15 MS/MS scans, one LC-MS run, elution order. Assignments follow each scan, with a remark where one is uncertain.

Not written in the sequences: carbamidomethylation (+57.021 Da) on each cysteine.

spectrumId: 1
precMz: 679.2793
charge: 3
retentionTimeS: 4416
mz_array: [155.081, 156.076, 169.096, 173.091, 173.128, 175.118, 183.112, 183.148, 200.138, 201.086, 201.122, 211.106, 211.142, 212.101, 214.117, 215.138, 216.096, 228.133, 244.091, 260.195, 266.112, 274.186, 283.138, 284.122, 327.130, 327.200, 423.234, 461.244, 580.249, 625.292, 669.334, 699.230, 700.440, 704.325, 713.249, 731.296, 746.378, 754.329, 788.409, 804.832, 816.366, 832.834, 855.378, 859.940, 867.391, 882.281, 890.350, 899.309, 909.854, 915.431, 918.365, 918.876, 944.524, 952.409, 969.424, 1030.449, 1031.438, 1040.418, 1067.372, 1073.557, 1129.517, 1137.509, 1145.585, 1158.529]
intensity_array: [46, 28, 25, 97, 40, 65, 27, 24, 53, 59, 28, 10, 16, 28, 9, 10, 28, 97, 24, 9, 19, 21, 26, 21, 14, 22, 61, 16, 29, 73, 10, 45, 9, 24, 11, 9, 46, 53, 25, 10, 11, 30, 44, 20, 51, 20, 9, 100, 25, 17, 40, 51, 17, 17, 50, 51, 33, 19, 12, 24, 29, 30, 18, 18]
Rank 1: AEGNGFDADPANTESDTFR with a sodium ion in place of a proton (+21.982 Da); the site is not settled
Confidence: 0.90
Measured neutral mass: 2034.816 Da
Matched peaks: [(899.309, "b(9)+"), (173.091, "a(2)+"), (625.292, "y(5)+"), (175.118, "y(1)+"), (423.234, "y(3)+"), (201.086, "b(2)+"), (754.329, "y(6)+"), (969.424, "y(8)+"), (855.378, "y(7)+"), (918.365, "y(17)++"), (832.834, "y(15)++"), (1137.509, "y(10)+"), (283.138, "internal-PAN"), (909.854, "y(17)-NH3++"), (284.122, "internal-ADP"), (882.281, "b(9)-NH3+"), (952.409, "y(8)-NH3+"), (713.249, "b(7)+")]

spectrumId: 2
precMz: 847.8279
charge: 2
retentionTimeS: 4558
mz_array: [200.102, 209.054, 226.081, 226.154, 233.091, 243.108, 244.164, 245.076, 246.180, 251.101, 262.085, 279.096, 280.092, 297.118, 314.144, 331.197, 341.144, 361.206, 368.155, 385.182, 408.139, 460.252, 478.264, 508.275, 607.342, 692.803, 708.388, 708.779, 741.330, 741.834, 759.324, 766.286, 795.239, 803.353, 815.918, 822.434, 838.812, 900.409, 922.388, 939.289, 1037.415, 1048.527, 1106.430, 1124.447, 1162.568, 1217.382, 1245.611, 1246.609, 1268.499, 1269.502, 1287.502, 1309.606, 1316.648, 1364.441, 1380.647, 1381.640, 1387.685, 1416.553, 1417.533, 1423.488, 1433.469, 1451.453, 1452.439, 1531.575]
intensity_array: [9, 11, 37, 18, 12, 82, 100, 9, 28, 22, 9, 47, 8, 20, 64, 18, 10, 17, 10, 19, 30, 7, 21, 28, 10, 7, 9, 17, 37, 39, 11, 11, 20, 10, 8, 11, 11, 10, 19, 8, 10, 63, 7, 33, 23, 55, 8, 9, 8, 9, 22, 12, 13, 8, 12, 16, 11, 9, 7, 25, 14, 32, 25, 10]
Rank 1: YDEYSDYGSDFSPK and a sodium ion in place of a proton (+21.982 Da), position not fixed by the fragments
Confidence: 0.90
Measured neutral mass: 1693.641 Da
Matched peaks: [(244.164, "y(2)+"), (1217.382, "b(10)+"), (279.096, "b(2)+"), (1124.447, "y(10)+"), (408.139, "b(3)+"), (1287.502, "y(11)+"), (251.101, "a(2)+"), (478.264, "y(4)+"), (922.388, "y(8)+"), (331.197, "y(3)+"), (226.154, "y(2)-H2O+"), (708.779, "y(12)++"), (1433.469, "b(12)-H2O+"), (759.324, "y(7)+"), (838.812, "precursor-H2O++"), (766.286, "y(13)++"), (1531.575, "y(13)+"), (1037.415, "y(9)+"), (245.076, "internal-DE"), (1416.553, "y(12)+"), (1269.502, "y(11)-H2O+"), (1364.441, "b(11)+"), (1106.430, "y(10)-H2O+"), (460.252, "y(4)-H2O+")]

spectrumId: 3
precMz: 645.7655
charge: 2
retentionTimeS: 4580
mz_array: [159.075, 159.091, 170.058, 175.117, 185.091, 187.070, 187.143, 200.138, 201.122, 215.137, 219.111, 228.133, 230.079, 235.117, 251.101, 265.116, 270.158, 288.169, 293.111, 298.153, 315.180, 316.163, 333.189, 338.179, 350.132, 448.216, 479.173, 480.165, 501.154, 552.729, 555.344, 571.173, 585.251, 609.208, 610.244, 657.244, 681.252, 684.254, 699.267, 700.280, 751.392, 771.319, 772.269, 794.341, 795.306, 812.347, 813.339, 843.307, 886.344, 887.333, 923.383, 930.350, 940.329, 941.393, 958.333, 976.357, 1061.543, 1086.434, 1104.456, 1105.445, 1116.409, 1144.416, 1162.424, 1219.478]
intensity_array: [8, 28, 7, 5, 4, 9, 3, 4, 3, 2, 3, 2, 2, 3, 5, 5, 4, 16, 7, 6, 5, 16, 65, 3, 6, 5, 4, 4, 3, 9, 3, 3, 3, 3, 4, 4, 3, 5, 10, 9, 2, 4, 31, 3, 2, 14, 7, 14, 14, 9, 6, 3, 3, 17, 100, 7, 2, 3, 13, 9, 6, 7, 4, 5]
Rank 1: ADYEINDDWK with a sodium ion in place of a proton (+21.982 Da); the site is not settled
Confidence: 0.90
Measured neutral mass: 1289.516 Da
Matched peaks: [(958.333, "b(8)+"), (333.189, "y(2)+"), (159.091, "imm(W)"), (941.393, "y(7)+"), (316.163, "y(2)-NH3+"), (812.347, "y(6)+"), (843.307, "b(7)+"), (1104.456, "y(8)+"), (699.267, "y(5)+"), (187.070, "b(2)+"), (552.729, "y(8)++"), (159.075, "a(2)+"), (293.111, "internal-YE"), (1144.416, "b(9)+"), (350.132, "b(3)+"), (923.383, "y(7)-H2O+"), (1116.409, "a(9)+"), (1219.478, "y(9)+"), (315.180, "y(2)-H2O+"), (448.216, "y(3)+"), (265.116, "internal-YE-CO"), (610.244, "y(9)++"), (479.173, "b(4)+"), (200.138, "internal-IN-CO"), (480.165, "internal-IND(na)D"), (794.341, "y(6)-H2O+"), (940.329, "b(8)-H2O+"), (1086.434, "y(8)-H2O+"), (681.252, "y(5)-H2O+"), (228.133, "internal-IN")]

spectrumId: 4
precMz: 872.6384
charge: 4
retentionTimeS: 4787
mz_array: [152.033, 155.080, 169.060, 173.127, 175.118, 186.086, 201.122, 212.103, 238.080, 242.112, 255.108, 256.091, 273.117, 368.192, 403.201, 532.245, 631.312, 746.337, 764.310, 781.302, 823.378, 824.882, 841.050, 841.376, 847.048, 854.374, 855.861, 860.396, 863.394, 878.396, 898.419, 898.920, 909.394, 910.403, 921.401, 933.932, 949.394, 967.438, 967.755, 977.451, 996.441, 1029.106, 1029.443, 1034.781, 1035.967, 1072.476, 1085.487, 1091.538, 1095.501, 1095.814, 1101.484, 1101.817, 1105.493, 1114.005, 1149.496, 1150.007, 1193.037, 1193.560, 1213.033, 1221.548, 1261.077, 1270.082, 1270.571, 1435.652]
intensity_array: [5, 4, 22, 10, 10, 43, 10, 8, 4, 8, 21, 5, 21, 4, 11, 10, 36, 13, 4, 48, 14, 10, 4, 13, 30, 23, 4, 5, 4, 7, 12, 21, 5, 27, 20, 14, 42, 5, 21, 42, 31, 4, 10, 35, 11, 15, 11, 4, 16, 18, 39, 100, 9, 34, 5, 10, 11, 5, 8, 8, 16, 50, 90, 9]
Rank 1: GQSLDSGNPAPGSAGTDSAFGRPNEVSYDVENNR + a sodium ion in place of a proton (+21.982 Da) (site open)
Confidence: 0.90
Measured neutral mass: 3486.524 Da
Matched peaks: [(1101.817, "y(32)+++ isotope"), (1270.082, "y(24)++"), (781.302, "b(8)+"), (186.086, "b(2)+"), (977.451, "y(17)++"), (949.394, "b(10)+"), (1101.484, "y(32)+++"), (631.312, "y(5)+"), (1034.781, "y(30)+++"), (1114.005, "y(20)++"), (996.441, "y(8)+"), (847.048, "y(24)+++"), (169.060, "b(2)-NH3+"), (255.108, "b(3)-H2O+"), (273.117, "b(3)+"), (898.920, "y(15)++ isotope"), (921.401, "a(10)+"), (1095.501, "y(9)+"), (1261.077, "y(24)-H2O++"), (1072.476, "y(31)+++"), (933.932, "y(16)++"), (746.337, "y(6)+"), (898.419, "y(15)++"), (403.201, "y(3)+"), (1193.037, "y(22)++"), (1085.487, "y(19)++"), (532.245, "y(4)+"), (175.118, "y(1)+"), (824.882, "y(14)++"), (201.122, "internal-SL"), (173.127, "internal-SL-CO"), (1105.493, "y(20)-NH3++"), (1435.652, "y(12)+"), (212.103, "internal-NP"), (242.112, "internal-PGS"), (1221.548, "y(23)++"), (1213.033, "y(23)-NH3++"), (256.091, "b(3)-NH3+"), (909.394, "y(7)+"), (155.080, "internal-PG"), (368.192, "b(4)-H2O+")]

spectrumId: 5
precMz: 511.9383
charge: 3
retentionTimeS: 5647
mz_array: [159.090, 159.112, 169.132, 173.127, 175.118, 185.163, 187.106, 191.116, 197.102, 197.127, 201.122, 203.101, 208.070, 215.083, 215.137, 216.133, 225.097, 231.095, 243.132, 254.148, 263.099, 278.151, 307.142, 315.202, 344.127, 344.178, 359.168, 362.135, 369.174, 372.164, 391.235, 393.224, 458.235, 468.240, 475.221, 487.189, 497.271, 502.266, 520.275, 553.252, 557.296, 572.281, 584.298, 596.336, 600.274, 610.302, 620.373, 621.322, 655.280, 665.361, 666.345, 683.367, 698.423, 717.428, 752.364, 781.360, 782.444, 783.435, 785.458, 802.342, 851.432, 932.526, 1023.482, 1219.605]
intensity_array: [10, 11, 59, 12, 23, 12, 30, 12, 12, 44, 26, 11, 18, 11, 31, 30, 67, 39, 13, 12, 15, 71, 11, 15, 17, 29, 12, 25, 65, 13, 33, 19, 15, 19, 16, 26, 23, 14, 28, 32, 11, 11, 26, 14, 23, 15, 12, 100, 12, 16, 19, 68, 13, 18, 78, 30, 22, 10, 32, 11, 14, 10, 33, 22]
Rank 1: SHFDLFSNLRPAK with an M+2 precursor
Confidence: 0.99
Bonds covered: 7 of 12 | Measured neutral mass: 1532.793 Da (M+2 peak)
Matched peaks: [(225.097, "b(2)+"), (785.458, "y(7)+"), (201.122, "y(2)-NH3+"), (487.189, "b(4)+"), (600.274, "b(5)+"), (315.202, "y(3)+"), (372.164, "b(3)+"), (698.423, "y(6)+"), (197.102, "a(2)+"), (572.281, "a(5)+"), (932.526, "y(8)+")]

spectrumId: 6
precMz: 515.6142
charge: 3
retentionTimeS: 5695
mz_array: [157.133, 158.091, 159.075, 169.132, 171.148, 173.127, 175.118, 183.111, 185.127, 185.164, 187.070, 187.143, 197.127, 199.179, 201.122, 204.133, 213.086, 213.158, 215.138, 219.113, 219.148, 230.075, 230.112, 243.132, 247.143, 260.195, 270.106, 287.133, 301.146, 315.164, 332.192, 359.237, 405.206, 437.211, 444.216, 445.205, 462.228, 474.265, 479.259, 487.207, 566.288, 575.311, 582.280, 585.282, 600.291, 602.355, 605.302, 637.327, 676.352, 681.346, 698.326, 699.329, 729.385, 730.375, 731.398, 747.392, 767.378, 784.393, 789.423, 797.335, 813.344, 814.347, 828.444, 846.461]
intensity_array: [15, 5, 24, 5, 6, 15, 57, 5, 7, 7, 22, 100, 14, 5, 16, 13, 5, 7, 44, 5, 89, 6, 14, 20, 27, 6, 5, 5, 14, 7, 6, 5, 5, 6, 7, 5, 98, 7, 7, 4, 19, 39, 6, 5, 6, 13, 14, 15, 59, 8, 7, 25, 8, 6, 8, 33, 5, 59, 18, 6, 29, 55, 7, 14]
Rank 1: GETQALVVATLGTER
Confidence: 0.99
Bonds covered: 10 of 14 | Measured neutral mass: 1543.821 Da
Matched peaks: [(462.228, "y(4)+"), (676.352, "y(6)+"), (175.118, "y(1)+"), (575.311, "y(5)+"), (747.392, "y(7)+"), (159.075, "a(2)+"), (187.070, "b(2)+"), (301.146, "internal-TQA"), (846.461, "y(8)+"), (681.346, "b(7)-H2O+"), (729.385, "y(7)-H2O+"), (828.444, "y(8)-H2O+"), (444.216, "y(4)-H2O+"), (600.291, "b(6)+"), (730.375, "y(7)-NH3+"), (582.280, "b(6)-H2O+"), (270.106, "b(3)-H2O+"), (445.205, "y(4)-NH3+"), (405.206, "y(3)+"), (158.091, "y(1)-NH3+"), (287.133, "y(2)-NH3+"), (487.207, "b(5)+")]

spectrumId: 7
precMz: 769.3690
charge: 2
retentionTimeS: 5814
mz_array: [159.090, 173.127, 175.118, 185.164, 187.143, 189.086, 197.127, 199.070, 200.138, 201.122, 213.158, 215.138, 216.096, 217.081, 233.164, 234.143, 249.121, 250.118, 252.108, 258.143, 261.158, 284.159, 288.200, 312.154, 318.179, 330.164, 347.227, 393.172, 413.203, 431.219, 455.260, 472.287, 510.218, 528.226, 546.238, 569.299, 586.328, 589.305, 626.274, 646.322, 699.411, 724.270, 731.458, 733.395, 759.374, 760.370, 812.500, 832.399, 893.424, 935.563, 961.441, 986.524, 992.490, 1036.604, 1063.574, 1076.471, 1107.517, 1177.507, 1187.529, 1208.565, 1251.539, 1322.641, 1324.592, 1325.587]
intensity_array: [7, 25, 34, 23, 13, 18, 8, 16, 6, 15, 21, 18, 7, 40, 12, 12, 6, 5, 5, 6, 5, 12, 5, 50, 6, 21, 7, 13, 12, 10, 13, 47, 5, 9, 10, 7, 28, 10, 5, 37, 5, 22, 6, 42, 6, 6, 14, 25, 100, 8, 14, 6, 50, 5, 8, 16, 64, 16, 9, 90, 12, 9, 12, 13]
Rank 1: VLFTDEWGGGTQAR with an M+1 precursor
Confidence: 0.90
Bonds covered: 8 of 13 | Measured neutral mass: 1536.723 Da (M+1 peak)
Matched peaks: [(646.322, "y(7)+"), (175.118, "y(1)+"), (832.399, "y(8)+"), (185.164, "a(2)+"), (213.158, "b(2)+"), (1076.471, "y(10)+"), (1177.507, "y(11)+"), (961.441, "y(9)+"), (1325.587, "y(12)+ isotope"), (1324.592, "y(12)+"), (589.305, "y(6)+"), (159.090, "imm(W)")]

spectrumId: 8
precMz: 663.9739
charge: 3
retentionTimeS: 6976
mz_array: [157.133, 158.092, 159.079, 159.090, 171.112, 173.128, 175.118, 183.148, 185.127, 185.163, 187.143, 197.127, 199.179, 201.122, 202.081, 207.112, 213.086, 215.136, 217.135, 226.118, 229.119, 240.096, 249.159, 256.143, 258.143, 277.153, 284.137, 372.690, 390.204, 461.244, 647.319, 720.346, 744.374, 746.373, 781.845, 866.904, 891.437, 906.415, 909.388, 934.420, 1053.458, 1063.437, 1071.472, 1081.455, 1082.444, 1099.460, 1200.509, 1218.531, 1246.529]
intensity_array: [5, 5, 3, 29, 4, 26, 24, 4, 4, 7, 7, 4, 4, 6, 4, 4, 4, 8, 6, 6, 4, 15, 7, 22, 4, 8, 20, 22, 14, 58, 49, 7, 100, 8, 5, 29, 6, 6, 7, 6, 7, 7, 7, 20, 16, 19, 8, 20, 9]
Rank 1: EQGLNYEAATFPWAASGR with a sodium ion in place of a proton (+21.982 Da) (unlocalised)
Confidence: 0.40
Competing matches: something unlisted (prob. 0.60)
Measured neutral mass: 1988.900 Da
Matched peaks: [(744.374, "y(7)+"), (461.244, "y(5)+"), (647.319, "y(6)+"), (866.904, "y(16)++"), (159.090, "imm(W)"), (175.118, "y(1)+"), (372.690, "y(7)++"), (256.143, "internal-PW-CO"), (1218.531, "a(11)+"), (1081.455, "b(10)-H2O+"), (284.137, "internal-PW"), (1099.460, "b(10)+"), (1082.444, "b(10)-NH3+"), (240.096, "b(2)-H2O+"), (390.204, "y(4)+"), (1246.529, "b(11)+"), (891.437, "y(8)+"), (781.845, "y(14)++"), (158.092, "y(1)-NH3+"), (171.112, "internal-GL")]

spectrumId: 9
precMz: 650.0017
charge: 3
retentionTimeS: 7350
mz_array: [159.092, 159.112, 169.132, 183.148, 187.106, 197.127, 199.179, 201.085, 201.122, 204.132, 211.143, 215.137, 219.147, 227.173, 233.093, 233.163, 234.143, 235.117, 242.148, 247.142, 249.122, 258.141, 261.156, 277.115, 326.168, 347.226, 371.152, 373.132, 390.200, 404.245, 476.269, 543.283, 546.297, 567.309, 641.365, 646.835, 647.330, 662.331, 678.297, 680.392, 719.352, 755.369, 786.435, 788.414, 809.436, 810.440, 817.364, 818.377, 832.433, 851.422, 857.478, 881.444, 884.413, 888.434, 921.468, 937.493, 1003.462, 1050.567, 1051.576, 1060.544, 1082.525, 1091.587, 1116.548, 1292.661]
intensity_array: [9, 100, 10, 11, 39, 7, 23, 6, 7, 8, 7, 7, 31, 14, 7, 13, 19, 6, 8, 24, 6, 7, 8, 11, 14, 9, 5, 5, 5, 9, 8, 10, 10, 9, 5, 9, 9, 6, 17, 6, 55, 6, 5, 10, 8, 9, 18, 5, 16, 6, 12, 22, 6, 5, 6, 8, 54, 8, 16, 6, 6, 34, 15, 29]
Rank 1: SVADSPVPIDIIGADELSK + a sodium ion in place of a proton (+21.982 Da) (site open)
Confidence: 0.90
Measured neutral mass: 1946.983 Da
Matched peaks: [(159.112, "a(2)+"), (719.352, "y(7)+"), (1003.462, "b(10)+"), (187.106, "b(2)+"), (1292.661, "y(12)+"), (199.179, "internal-II-CO"), (881.444, "y(17)++"), (234.143, "y(2)+"), (832.433, "y(8)+"), (1116.548, "b(11)+"), (227.173, "internal-II"), (183.148, "internal-PI-CO"), (169.132, "internal-PV-CO"), (788.414, "y(15)++"), (347.226, "y(3)+"), (646.835, "y(12)++"), (476.269, "y(4)+"), (242.148, "internal-IGA"), (197.127, "internal-PV"), (201.122, "internal-LS"), (258.141, "b(3)+"), (211.143, "internal-PI"), (662.331, "y(6)+"), (1082.525, "y(10)+"), (373.132, "internal-GADE"), (371.152, "internal-ADSP")]

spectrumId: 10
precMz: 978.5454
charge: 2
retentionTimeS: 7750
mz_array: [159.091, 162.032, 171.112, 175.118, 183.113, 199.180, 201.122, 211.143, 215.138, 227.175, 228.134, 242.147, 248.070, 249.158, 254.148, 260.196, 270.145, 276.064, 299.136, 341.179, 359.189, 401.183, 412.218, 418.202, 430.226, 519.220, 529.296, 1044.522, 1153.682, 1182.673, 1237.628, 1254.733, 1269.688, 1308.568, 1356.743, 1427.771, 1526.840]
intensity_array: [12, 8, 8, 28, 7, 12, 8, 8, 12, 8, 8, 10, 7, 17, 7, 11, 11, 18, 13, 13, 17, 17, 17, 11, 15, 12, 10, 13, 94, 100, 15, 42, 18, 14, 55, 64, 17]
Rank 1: SSIAAVASSPALASLLVNER
Confidence: 0.90
Bonds covered: 7 of 19 | Measured neutral mass: 1955.076 Da
Matched peaks: [(1182.673, "y(11)+"), (1427.771, "y(14)+"), (1356.743, "y(13)+"), (175.118, "y(1)+"), (412.218, "b(5)-H2O+"), (359.189, "b(4)+"), (1526.840, "y(15)+"), (430.226, "b(5)+"), (341.179, "b(4)-H2O+"), (199.180, "internal-LL-CO"), (418.202, "y(3)+"), (270.145, "b(3)-H2O+"), (529.296, "b(6)+"), (242.147, "internal-AAV"), (227.175, "internal-LL"), (201.122, "internal-SI"), (171.112, "internal-AV"), (183.113, "internal-SI-H2O")]

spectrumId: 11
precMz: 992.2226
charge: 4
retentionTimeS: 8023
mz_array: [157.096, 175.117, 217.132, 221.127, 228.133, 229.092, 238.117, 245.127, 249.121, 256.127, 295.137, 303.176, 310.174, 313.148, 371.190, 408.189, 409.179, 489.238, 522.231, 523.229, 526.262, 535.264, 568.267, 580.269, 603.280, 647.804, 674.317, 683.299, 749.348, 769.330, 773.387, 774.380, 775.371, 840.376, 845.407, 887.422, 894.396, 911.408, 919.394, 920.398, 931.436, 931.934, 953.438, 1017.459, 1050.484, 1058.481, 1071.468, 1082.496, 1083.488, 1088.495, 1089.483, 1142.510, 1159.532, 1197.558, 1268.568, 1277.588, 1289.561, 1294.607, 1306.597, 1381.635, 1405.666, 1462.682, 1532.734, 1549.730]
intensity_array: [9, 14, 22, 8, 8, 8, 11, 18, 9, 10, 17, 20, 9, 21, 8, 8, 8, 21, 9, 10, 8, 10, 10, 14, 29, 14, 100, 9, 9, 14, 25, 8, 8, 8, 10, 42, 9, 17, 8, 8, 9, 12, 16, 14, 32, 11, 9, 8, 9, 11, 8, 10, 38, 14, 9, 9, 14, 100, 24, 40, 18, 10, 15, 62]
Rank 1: unknown
Measured neutral mass: 3964.861 Da

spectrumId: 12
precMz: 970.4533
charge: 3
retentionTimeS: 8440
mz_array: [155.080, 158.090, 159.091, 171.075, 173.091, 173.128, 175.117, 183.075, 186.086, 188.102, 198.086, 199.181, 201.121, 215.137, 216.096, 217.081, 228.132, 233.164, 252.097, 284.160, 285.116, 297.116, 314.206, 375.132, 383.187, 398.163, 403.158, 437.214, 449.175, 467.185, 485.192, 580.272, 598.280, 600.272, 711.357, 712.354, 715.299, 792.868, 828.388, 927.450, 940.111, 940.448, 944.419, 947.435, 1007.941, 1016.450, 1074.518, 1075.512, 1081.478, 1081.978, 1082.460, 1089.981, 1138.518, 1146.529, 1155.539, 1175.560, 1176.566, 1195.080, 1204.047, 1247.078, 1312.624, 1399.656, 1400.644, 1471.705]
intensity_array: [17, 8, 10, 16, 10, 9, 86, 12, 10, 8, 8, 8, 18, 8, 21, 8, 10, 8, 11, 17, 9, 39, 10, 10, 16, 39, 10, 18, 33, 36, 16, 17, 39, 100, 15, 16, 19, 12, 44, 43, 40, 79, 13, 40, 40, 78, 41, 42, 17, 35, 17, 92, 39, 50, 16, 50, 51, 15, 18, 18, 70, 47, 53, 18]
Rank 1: EANTSLLFGSSSENASHTFVLDYFDR with an M+2 precursor
Confidence: 0.99
Bonds covered: 15 of 25 | Measured neutral mass: 2908.338 Da (M+2 peak)
Matched peaks: [(600.272, "y(4)+"), (1089.981, "y(19)++"), (175.117, "y(1)+"), (1016.450, "y(18)++"), (1312.624, "y(10)+"), (1176.566, "y(9)+ isotope"), (1146.529, "y(20)++"), (1175.560, "y(9)+"), (1399.656, "y(11)+"), (828.388, "y(6)+"), (927.450, "y(7)+"), (1075.512, "y(8)+ isotope"), (1074.518, "y(8)+"), (1007.941, "y(18)-NH3++"), (297.116, "b(3)-H2O+"), (598.280, "b(6)-H2O+"), (398.163, "b(4)-H2O+"), (1081.978, "y(19)-NH3++ isotope"), (216.096, "internal-NT"), (715.299, "y(5)+"), (201.121, "internal-SL"), (437.214, "y(3)+"), (1081.478, "y(19)-NH3++"), (712.354, "b(7)-H2O+ isotope"), (485.192, "b(5)-H2O+"), (711.357, "b(7)-H2O+"), (944.419, "y(16)++"), (792.868, "y(13)++"), (183.075, "b(2)-H2O+"), (314.206, "internal-SLL"), (186.086, "internal-AN"), (173.091, "a(2)+"), (173.128, "internal-SL-CO"), (188.102, "internal-NT-CO"), (158.090, "y(1)-NH3+"), (217.081, "internal-SE"), (198.086, "internal-NT-H2O")]

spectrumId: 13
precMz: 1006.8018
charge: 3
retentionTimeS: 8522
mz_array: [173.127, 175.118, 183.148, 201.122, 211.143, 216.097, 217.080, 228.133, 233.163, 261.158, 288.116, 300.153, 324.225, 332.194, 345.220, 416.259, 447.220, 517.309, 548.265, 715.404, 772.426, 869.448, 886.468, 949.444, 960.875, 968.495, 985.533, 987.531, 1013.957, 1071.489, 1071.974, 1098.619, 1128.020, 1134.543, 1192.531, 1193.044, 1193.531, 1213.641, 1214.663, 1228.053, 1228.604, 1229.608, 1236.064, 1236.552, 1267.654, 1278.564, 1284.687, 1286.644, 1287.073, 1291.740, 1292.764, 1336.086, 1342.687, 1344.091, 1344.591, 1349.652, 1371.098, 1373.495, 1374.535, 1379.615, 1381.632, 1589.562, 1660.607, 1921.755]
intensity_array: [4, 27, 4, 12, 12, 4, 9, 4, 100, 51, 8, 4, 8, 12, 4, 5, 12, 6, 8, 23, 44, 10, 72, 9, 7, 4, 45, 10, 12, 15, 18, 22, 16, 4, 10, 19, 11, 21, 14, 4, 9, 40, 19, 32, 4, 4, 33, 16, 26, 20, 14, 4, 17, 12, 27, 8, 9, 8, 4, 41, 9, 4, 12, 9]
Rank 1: FIADTSELDEACCTVADIVNGPTTAAVR, carrying a sodium ion in place of a proton (+21.982 Da) at an undetermined site
Confidence: 0.90
Measured neutral mass: 3017.384 Da
Matched peaks: [(233.163, "a(2)+"), (886.468, "y(9)+"), (261.158, "b(2)+"), (985.533, "y(10)+"), (772.426, "y(8)+"), (1379.615, "y(26)++"), (1284.687, "y(13)+"), (1344.591, "y(25)++ isotope"), (175.118, "y(1)+"), (715.404, "y(7)+"), (1098.619, "y(11)+"), (1213.641, "y(12)+"), (1236.064, "y(23)++"), (1193.044, "y(22)++ isotope"), (1128.020, "y(21)++"), (1071.489, "y(20)++"), (1344.091, "y(25)++"), (201.122, "internal-TV"), (1013.957, "y(19)++"), (447.220, "b(4)+"), (332.194, "b(3)+"), (869.448, "y(9)-NH3+"), (1192.531, "y(22)++"), (1371.098, "y(26)-NH3++"), (217.080, "internal-DT"), (548.265, "b(5)+"), (288.116, "internal-ADT"), (517.309, "y(5)+"), (416.259, "y(4)+"), (345.220, "y(3)+"), (300.153, "internal-IAD"), (173.127, "internal-TV-CO"), (1267.654, "y(13)-NH3+"), (1374.535, "b(12)+"), (968.495, "y(10)-NH3+")]

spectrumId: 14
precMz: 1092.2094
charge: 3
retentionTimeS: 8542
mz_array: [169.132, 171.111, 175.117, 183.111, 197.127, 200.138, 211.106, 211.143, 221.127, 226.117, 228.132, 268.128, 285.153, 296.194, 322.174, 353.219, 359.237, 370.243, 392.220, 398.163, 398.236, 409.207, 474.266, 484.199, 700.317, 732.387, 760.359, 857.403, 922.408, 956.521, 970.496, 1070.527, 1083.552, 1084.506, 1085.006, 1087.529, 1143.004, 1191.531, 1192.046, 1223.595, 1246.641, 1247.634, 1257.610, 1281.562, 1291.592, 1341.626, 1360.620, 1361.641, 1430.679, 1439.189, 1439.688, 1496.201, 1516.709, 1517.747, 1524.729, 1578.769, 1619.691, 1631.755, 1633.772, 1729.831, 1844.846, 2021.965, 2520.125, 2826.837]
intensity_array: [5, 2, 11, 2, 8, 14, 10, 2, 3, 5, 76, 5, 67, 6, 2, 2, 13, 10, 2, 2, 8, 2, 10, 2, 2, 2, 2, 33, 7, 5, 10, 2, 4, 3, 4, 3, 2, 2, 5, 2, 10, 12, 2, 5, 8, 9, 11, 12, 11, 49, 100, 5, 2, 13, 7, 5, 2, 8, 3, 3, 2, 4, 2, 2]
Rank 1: NLGIPVVSIVDTNSNPDGVDYIIPGNDDAIR with a sodium ion in place of a proton (+21.982 Da); the site is not settled
Confidence: 0.40
Competing matches: something unlisted (prob. 0.60)
Measured neutral mass: 3273.606 Da
Matched peaks: [(1439.688, "y(27)++ isotope"), (228.132, "b(2)+"), (285.153, "b(3)+"), (1439.189, "y(27)++"), (857.403, "y(8)+"), (200.138, "a(2)+"), (359.237, "y(3)+"), (1517.747, "y(14)+"), (1247.634, "y(11)+ isotope"), (1430.679, "y(27)-NH3++"), (175.117, "y(1)+"), (1246.641, "y(11)+"), (970.496, "y(9)+"), (474.266, "y(4)+"), (370.243, "a(4)+"), (211.106, "b(2)-NH3+"), (398.236, "b(4)+"), (1291.592, "y(24)++"), (197.127, "internal-PV"), (296.194, "internal-PVV"), (169.132, "internal-PV-CO"), (268.128, "b(3)-NH3+"), (1191.531, "y(22)++"), (211.143, "internal-IP"), (760.359, "y(7)+"), (171.111, "internal-LG")]

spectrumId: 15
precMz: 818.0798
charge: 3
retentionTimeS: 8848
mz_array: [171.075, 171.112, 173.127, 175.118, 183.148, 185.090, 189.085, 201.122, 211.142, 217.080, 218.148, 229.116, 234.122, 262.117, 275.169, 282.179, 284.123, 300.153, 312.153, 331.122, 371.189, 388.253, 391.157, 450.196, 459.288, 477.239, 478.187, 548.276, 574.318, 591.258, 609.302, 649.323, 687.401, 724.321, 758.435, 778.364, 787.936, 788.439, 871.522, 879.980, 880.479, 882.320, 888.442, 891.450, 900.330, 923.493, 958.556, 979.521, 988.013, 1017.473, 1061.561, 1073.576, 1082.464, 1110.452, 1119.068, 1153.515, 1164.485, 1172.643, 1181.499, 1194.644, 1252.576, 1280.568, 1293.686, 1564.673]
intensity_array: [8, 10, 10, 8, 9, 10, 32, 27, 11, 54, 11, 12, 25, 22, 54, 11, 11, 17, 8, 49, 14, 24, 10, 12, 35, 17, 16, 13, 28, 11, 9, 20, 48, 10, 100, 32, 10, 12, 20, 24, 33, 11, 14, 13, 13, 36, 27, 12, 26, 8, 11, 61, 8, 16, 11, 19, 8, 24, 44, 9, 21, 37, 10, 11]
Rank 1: not identified
Measured neutral mass: 2451.218 Da

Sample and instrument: Cleaved with trypsin. Mass spectrometer: Q Exactive.